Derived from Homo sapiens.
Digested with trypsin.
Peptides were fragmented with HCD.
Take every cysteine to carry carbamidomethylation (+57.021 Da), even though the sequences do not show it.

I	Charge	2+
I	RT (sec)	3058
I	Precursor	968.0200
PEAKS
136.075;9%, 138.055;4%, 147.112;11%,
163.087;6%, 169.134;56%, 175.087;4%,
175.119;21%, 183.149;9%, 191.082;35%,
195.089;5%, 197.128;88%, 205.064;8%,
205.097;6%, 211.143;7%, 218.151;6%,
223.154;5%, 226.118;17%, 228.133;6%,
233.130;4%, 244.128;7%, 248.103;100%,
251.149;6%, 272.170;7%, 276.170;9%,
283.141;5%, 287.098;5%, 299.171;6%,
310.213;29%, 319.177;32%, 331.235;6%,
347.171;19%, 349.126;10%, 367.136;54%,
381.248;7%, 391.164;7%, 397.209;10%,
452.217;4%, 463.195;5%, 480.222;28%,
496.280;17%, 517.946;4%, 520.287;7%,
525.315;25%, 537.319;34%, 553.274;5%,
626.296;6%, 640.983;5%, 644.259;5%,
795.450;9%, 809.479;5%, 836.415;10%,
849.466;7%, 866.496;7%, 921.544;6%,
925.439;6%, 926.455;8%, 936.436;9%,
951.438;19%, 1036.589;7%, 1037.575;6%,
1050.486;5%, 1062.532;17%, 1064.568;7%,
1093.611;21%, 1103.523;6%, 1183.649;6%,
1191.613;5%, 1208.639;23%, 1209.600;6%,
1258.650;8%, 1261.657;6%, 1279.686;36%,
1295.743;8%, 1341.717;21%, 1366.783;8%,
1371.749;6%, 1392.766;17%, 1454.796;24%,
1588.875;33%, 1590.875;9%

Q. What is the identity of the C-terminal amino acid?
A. Lysine, written K.

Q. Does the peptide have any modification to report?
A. Yes, it bears carbamylation on the N-terminus.

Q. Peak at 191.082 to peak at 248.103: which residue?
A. It works out to 57.021, which fits glycine (G) (residue mass 57.021).

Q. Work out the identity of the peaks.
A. 147.11 (y1 +K) | 218.15 (y2 +A) | 331.24 (y3 +I) | 525.32 (y5 +GH) | 866.50 (y8 +QNV) | 1036.59 (y10 +GI) | 1093.61 (y11 +G) | 1208.64 (y12 +D) | 1279.69 (y13 +A) | 1392.77 (y14 +I) | 1588.88 (y16 +PV) | 191.08 (b1 +(carb)-F) | 248.10 (b2 +G) | 347.17 (b3 +V) | 849.47 (y8-NH3) | 1191.61 (y12-NH3) | 1261.66 (y13-H2O) | 163.09 (a1) | 319.18 (a3) | 228.13 (int(GGI)) | 299.17 (int(GIQ)) | 310.21 (int(PVI)) | 381.25 (int(PVIA)) | 496.28 (int(PVIAD))

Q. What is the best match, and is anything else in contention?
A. (carb)-FGVPVIADGGIQNVGHIAK - 90%

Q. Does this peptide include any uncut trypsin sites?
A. It has none.

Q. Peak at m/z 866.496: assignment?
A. You are looking at y8 at m/z 866.496, which corresponds to the last 8 residues (QNVGHIAK), charge 1+.